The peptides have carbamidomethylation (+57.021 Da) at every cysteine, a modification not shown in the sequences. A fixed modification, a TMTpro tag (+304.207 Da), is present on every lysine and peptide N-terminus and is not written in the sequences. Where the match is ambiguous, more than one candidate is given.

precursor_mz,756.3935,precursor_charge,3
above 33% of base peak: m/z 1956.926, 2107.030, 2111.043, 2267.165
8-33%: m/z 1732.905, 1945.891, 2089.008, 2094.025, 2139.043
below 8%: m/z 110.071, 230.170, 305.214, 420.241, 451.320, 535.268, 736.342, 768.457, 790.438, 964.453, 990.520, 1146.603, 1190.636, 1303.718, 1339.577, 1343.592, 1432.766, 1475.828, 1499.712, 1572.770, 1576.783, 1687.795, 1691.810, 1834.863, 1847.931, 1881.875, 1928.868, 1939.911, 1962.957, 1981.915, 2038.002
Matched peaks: 451.320: y1; 768.457: y4; 990.520: y6; 1190.636: y8; 1303.718: y9; 1432.766: y10; 1732.905: y13; 1847.931: y14; 420.241: b1; 535.268: b2; 736.342: b4; 964.453: b6; 1499.712: b11; 2267.165: prec; 305.214: whole tag
Rank 1: DDNSVELTVAEGPYK, carrying a sodium ion in place of a proton (+21.982 Da) at an undetermined site
Match confidence: possible, 40%
Measured neutral mass: 2266.159 Da

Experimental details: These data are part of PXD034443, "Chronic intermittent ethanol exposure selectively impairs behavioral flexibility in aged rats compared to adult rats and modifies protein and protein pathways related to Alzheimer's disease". The sample comes from Rattus norvegicus. Conditions of this sample: material: hippocampus; time: young adult (8 weeks old at start); tmt mix: ethanol gavage and water gavage rats; fraction: 14. Proteins were digested with trypsin. Tandem mass spectra were obtained on Q Exactive HF.